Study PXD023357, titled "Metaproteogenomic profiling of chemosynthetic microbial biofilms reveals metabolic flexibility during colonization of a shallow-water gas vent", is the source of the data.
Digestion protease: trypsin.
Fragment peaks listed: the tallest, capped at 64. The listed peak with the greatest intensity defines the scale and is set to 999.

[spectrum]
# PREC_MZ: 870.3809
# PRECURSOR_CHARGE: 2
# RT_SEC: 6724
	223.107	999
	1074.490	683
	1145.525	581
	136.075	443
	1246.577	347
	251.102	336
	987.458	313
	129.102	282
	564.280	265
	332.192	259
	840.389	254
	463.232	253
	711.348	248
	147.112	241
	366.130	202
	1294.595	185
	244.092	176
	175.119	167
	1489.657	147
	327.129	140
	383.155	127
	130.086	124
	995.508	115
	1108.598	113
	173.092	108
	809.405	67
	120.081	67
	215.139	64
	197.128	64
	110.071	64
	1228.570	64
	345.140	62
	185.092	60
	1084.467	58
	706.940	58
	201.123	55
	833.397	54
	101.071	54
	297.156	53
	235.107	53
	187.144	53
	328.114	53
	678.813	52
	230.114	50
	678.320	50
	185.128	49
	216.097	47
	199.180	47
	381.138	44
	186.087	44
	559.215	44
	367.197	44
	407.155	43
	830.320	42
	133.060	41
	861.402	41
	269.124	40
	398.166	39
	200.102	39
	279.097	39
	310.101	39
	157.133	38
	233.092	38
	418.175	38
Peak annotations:
- y1 +K, 147.112
- y3 +GQ, 332.192
- y4 +M, 463.232
- y5 +T, 564.280
- y6 +F, 711.348
- y7 +E, 840.389
- y8 +F, 987.458
- y9 +S, 1074.490
- y10 +A, 1145.525
- y11 +T, 1246.577
- y13 +DQ, 1489.657
- b2 +SY, 251.102
- b3 +D, 366.130
- y1-H2O, 129.102
- y1-NH3, 130.086
- y11-H2O, 1228.570
- y12-H2O 2+, 678.813
- b2-H2O, 233.092
- a2, 223.107
- int(TA), 173.092
- int(GQ), 186.087
- int(DQ-CO), 216.097
- int(QT), 230.114
- int(SF), 235.107
- int(DQ), 244.092
- int(YD), 279.097
- int(DQT-H2O), 327.129
- int(DQT), 345.140
- int(YDQ), 407.155
- int(TMGQ), 418.175
- imm. Q, 101.071
- imm. F, 120.081
- imm. Y, 136.075
Assignment: SYDQTASFEFTMGQK
Confidence: confident, 99%
Bond coverage: 12 of 14 | Peptide ends: one end was not made by the enzyme | Order taken from the database: S1-Y2, G13-Q14